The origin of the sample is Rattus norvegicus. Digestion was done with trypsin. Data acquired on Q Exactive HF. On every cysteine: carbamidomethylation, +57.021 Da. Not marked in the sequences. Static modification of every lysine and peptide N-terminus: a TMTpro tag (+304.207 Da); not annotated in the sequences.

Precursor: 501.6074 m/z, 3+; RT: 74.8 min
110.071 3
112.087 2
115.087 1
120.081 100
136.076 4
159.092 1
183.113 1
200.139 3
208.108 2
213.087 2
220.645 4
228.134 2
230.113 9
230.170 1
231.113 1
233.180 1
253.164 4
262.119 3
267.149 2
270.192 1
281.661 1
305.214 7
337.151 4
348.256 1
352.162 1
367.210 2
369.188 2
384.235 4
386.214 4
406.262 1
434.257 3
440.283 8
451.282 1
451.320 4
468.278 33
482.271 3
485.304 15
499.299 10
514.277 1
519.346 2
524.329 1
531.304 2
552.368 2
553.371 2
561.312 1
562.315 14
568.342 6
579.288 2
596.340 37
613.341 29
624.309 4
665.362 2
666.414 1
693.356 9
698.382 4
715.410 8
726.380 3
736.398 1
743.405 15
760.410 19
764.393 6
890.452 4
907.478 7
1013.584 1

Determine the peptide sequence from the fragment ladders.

The neutral mass of the precursor (m/z 501.6074, 3+) is 1501.800 Da.

y series (read from the C-terminus; start 19.018, water plus a proton):
y2 230.113: +211.095 = perhaps N + P (order unknown)
y3 386.214: +156.101 = R
y4 499.299: +113.085 = L/I
y5 613.341: +114.042 = N
y6 760.410: +147.069 = F
y7 907.478: +147.068 = F
Going from the last y ion to the whole peptide (MH+): 595.33 = perhaps Q + Y, after taking off the terminal +304.21 (order unknown)

b series read N-terminus first; origin at a proton (1.007):
b1 468.278: +467.271 = Y with the terminal +304.21
b2 596.340: +128.062 = Q
b3 743.405: +147.065 = F

Putting the steps together: YQFFNLR(211.095 Da). This is not a full sequence. L stands for leucine or isoleucine, which have the same mass.

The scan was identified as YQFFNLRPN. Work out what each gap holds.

PN weighs 211.096, for the gap of 211.095.
Whole peptide: calculated 1501.800 Da, measured 1501.800.

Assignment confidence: 99%
Peak labels: 112.09 is immonium R-NH3, 120.08 is immonium F, 136.08 is immonium Y, 200.14 is internal NL-CO, 213.09 is y2-NH3, 228.13 is internal NL, 230.11 is y2, 262.12 is internal FN, 270.19 is internal LR, 305.21 is cleaved tag, 369.19 is y3-NH3, 384.24 is internal NLR, 386.21 is y3, 440.28 is a1, 468.28 is b1, 482.27 is y4-NH3, 499.30 is y4, 531.30 is internal FNLR, 568.34 is a2, 596.34 is b2, 613.34 is y5, 715.41 is a3, 726.38 is b3-NH3, 743.41 is b3, 760.41 is y6, 890.45 is y7-NH3, 907.48 is y7